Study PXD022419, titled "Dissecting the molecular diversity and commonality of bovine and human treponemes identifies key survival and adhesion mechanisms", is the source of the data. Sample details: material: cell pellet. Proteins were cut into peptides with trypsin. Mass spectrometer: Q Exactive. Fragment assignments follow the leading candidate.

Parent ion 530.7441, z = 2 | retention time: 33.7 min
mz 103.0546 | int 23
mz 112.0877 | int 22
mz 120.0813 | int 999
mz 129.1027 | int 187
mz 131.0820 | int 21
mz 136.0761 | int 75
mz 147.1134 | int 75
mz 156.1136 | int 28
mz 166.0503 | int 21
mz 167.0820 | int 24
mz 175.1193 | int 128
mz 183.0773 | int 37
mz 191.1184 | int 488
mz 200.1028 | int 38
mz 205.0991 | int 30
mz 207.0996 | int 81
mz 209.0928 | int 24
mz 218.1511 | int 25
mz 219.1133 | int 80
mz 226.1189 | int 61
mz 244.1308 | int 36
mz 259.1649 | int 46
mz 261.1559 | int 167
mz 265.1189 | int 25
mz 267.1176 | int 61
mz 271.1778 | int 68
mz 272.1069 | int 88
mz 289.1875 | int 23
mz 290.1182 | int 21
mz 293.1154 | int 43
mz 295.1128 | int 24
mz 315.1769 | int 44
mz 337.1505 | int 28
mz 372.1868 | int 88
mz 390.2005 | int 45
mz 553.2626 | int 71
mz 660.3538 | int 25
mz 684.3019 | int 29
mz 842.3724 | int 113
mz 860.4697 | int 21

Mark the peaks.
| m/z | ion |
|---|---|
| 147.1134 | y1 +K |
| 261.1559 | y2 +N |
| 390.2005 | y3 +E |
| 553.2626 | y4 +Y |
| 684.3019 | y5 +M |
| 842.3724 | y7 +GT |
| 219.1133 | b2 +AF |
| 129.1027 | y1-18 |
| 244.1308 | y2-17 |
| 372.1868 | y3-18 |
| 191.1184 | a2 |
| 205.0991 | FG internal |
| 265.1189 | YE-28 internal |
| 267.1176 | MY-28 internal |
| 272.1069 | GTM-18 internal |
| 290.1182 | GTM internal |
| 293.1154 | YE internal |
| 295.1128 | MY internal |
| 120.0813 | F immonium |
| 136.0761 | Y immonium |

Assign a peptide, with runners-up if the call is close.
AFGTMYENK 99%

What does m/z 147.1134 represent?
m/z 147.1134: y1, the last residue (K), charge 1+.